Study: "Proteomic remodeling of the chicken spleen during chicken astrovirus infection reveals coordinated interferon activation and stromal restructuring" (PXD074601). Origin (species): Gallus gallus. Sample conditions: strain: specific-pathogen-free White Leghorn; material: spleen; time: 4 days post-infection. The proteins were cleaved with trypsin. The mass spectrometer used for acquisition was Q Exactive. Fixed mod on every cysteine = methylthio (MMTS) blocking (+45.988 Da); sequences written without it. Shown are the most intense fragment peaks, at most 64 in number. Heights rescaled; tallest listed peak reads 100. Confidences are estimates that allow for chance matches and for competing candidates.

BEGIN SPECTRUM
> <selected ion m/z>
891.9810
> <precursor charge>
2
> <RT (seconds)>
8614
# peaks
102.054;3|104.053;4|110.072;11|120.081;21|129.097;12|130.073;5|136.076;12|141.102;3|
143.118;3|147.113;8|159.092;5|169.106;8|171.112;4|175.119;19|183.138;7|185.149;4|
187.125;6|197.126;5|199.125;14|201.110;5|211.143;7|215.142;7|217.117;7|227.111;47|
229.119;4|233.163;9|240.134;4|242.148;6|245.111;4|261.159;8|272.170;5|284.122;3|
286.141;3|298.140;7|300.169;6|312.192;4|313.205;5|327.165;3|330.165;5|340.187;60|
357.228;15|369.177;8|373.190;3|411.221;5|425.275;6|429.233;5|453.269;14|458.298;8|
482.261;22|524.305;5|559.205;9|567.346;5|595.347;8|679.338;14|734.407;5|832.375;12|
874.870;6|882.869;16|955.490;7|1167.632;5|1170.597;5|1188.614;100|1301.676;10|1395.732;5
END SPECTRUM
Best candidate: AAPELIPIEDFETPLK
Est. probability: 0.90
Modified residues: none | Precursor mass error: +1.3 ppm | Protein match: Large ribosomal subunit protein mL40 (MRPL40, A0A8V0ZZP5) | Residues: 83-98 | Organism: Gallus gallus | Precursor neutral mass: 1781.947 Da | Residues whose order the peaks leave open: A1-P3, P7-D10, F11-E12, T13-L15
Fragment assignments:
  102.054 immonium E
  120.081 immonium F
  147.113 y1
  240.134 b3
  298.140 int APE
  312.192 int TPL
  340.187 int PEL
  369.177 b4
  411.221 int APEL
  453.269 int PELI
  458.298 y4
  482.261 b5
  567.346 a6
  595.347 b6
  734.407 y6
  1170.597 y10-H2O
  1188.614 y10